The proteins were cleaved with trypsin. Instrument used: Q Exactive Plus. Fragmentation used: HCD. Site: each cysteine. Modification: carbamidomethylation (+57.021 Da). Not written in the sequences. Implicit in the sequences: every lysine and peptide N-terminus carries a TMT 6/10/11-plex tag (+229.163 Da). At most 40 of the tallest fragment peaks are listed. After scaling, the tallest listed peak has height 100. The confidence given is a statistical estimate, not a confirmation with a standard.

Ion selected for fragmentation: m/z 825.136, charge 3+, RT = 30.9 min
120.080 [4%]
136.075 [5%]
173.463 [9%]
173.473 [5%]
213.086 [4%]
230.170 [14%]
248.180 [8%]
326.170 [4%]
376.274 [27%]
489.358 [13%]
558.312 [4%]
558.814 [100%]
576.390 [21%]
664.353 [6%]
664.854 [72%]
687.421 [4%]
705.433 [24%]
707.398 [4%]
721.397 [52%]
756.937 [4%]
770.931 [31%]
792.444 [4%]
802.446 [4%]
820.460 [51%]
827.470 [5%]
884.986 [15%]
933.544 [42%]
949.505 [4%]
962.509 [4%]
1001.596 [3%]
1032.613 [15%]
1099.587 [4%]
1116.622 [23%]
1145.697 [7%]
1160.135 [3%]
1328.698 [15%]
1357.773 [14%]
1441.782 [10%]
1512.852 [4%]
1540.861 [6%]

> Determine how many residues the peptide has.
17 residues in total.

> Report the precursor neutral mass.
2472.386 Da [(m/z − 1.00728) × 3].

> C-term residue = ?
Lysine (K).

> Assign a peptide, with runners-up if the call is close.
LRPEYLDPDLVIDESIK
Reliability: almost certain, 99%

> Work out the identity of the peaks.
136.075: imm(Y), 213.086: int DP, 230.170: whole tag, 326.170: int LDP, 376.274: y1, 489.358: y2, 558.814: b7++, 576.390: y3, 664.854: b9++, 687.421: y4-H2O, 705.433: y4, 721.397: b10++, 770.931: b11++, 802.446: y5-H2O, 820.460: y5, 827.470: b12++, 884.986: b13++, 933.544: y6, 949.505: b14++, 1001.596: b6, 1032.613: y7, 1099.587: b7-NH3, 1116.622: b7, 1145.697: y8, 1328.698: b9, 1357.773: y10, 1441.782: b10, 1512.852: a11, 1540.861: b11

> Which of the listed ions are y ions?
y1, y2, y3, y4, y5, y6, y7, y8 and y10.

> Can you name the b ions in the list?
b6, b7, b9, b10, b11, b12, b13 and b14.